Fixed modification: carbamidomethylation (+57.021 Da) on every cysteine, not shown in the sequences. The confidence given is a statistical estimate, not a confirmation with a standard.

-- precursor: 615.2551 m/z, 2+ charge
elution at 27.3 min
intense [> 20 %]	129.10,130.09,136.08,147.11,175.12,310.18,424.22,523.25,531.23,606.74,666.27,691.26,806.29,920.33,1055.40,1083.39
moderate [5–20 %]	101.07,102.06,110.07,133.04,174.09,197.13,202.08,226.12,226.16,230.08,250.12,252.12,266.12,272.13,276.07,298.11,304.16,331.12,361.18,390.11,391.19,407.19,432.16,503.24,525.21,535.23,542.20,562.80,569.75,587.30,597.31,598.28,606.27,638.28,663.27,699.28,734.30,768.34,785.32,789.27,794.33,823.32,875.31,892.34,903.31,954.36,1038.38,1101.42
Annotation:
ion	m/z
y1-H2O	129.10
y1-NH3	130.09
C(cam) immonium	133.04
Y immonium	136.08
y1	147.11
internal-DN-CO	202.08
internal-DN	230.08
b4^2	266.12
b2	272.13
internal-DC	276.07
y2	310.18
internal-CDN	390.11
y3-NH3	407.19
y3	424.22
b3	432.16
a4	503.24
b4	531.23
b8^2	542.20
precursor-NH3^2	606.74
a5	663.27
b5	691.26
y5	699.28
b6-NH3	789.27
b6	806.29
a7	892.34
b7-NH3	903.31
b7	920.33
y8-H2O	1055.40
b8	1083.39
Top candidate: RDCVCDNYK
Confidence: 0.99
Calculated mass: 1228.4965 Da
Precursor mass error: -0.7 ppm
Matched intensity: 69%
Backbone bonds with an ion: 7 of 8
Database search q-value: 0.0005
Observed mass: 1228.496 Da
Order not fixed by the main ion series: R1-D2

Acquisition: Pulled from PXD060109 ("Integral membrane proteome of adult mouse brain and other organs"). Sample from Mus musculus. Recorded for this sample: genotype: wild type; material: intestine; extract: integral membrane fraction (carbonate-extracted); time: adult. The sample was digested using trypsin.